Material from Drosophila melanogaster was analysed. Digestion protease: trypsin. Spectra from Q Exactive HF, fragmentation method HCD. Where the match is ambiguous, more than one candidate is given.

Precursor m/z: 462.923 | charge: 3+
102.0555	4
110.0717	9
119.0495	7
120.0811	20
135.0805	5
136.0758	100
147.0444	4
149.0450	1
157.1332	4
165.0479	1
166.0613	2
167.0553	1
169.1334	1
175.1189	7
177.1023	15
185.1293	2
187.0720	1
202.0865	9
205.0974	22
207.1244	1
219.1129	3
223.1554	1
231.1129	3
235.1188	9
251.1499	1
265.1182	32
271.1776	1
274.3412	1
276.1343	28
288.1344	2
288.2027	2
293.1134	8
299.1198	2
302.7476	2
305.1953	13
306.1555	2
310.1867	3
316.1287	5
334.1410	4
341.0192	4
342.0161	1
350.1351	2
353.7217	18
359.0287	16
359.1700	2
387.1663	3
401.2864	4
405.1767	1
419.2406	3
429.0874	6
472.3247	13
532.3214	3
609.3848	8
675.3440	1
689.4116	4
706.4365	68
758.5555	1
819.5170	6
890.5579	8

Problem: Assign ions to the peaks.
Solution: 175.1189 y1, 288.2027 y2, 401.2864 y3, 472.3247 y4, 609.3848 y5, 305.1953 y5^2, 706.4365 y6, 353.7217 y6^2, 819.5170 y7, 890.5579 y8, 293.1134 b2, 350.1351 b3, 271.1776 y2-17, 689.4116 y6-17, 265.1182 a2, 157.1332 int. AL-28, 177.1023 int. GF-28, 185.1293 int. AL, 187.0720 int. EG, 205.0974 int. GF, 207.1244 int. PH-28, 219.1129 int. FA, 235.1188 int. PH, 276.1343 int. GFA, 306.1555 int. PHA, 316.1287 int. EGF-18, 334.1410 int. EGF, 405.1767 int. EGFA, 419.2406 int. ALPH, 532.3214 int. PHAIL, 102.0555 imm. E, 110.0717 imm. H, 120.0811 imm. F, 136.0758 imm. Y

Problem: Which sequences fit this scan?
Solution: YEGFALPHAILR
P(correct): 99%
Runners-up: n/a